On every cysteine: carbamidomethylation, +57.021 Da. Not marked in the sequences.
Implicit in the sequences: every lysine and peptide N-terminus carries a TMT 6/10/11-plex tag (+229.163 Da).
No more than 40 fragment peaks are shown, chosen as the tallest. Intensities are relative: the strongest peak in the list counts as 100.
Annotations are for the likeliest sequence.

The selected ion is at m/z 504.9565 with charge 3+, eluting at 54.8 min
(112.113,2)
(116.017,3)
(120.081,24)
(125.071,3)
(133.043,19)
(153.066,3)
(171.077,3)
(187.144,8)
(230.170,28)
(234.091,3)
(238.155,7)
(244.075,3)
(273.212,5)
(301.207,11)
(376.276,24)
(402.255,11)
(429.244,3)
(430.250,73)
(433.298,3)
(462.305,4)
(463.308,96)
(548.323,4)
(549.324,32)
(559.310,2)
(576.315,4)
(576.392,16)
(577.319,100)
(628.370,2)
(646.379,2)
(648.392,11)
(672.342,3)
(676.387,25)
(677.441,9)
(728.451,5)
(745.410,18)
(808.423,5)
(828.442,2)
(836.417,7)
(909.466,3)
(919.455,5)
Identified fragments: 376.28 [y1 +K], 463.31 [y2 +S], 576.39 [y3 +I], 677.44 [y4 +T], 301.21 [b1 +A], 430.25 [b2 +E], 577.32 [b3 +F], 676.39 [b4 +V], 836.42 [b5 +C], 559.31 [b3-H2O], 919.46 [b6-H2O], 273.21 [a1], 402.26 [a2], 549.32 [a3], 648.39 [a4], 808.42 [a5], 120.08 [immonium F], 133.04 [immonium C(cam)], 230.17 [cleaved tag]
Candidates, best first:
1. AEFVCTISK, 99%
Calculated mass: 1511.8423 Da | Mass error: +3.5 ppm | Bond coverage: 8 of 8 | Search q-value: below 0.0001 | Protein match: Titin (Ttn, A2ASS6) | Measured neutral mass: 1511.848 Da

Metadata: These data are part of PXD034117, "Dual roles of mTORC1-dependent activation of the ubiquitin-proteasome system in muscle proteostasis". Species of origin: Mus musculus. Experimental condition: material: skeletal muscle. Peptides were produced with trypsin as the protease. Source instrument: Q Exactive HF.